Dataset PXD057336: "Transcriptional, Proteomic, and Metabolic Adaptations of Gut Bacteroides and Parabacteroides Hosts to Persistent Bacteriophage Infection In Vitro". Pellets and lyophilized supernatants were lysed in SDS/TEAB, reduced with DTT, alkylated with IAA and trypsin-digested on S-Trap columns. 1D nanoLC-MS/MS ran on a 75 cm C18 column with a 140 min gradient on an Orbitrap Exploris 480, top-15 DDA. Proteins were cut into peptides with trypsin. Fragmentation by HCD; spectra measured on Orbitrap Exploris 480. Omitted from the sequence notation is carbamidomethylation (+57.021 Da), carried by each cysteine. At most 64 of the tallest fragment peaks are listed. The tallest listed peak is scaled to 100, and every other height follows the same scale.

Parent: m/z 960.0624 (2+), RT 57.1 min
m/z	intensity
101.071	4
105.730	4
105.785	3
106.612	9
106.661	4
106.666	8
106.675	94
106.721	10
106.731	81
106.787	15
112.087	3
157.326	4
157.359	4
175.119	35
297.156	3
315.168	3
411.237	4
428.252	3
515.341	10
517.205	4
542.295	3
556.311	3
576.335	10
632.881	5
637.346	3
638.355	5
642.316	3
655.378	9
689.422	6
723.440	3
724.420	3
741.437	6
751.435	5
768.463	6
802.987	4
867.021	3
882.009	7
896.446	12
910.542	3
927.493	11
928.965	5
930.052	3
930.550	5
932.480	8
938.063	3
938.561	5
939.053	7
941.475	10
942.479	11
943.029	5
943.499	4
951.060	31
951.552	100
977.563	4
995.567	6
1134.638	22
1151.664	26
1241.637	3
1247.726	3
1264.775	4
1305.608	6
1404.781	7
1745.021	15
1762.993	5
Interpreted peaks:
y1 175.12
y4 515.34
y6 741.44
y10 1151.66
y10(2+) 576.34
y11(2+) 632.88
y12(2+) 689.42
y14(2+) 802.99
y15(2+) 867.02
y16(2+) 910.54
b3 315.17
b4 428.25
b5 542.30
b6 655.38
b7 768.46
b13 1404.78
b16 1745.02
y6-H2O 723.44
y6-NH3 724.42
y10-NH3 1134.64
y11-NH3 1247.73
b3-H2O 297.16
b6-NH3 638.36
b7-NH3 751.44
parent-H2O(2+) 951.06
parent-NH3(2+) 951.55
int. PQGK 411.24
Q immonium 101.07
R-NH3 immonium 112.09
Candidate: VSQLNLLPQGKPEALRR
Confidence: very high
Competing matches: nothing close
Calculated monoisotopic mass: 1918.1112 Da | Explained intensity: 48% | Cleavages seen: 10 of 16 | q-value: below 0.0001 | Neutral mass: 1918.110 Da | Residues the ladder does not order: P8-K11, P12-E13, A14-R16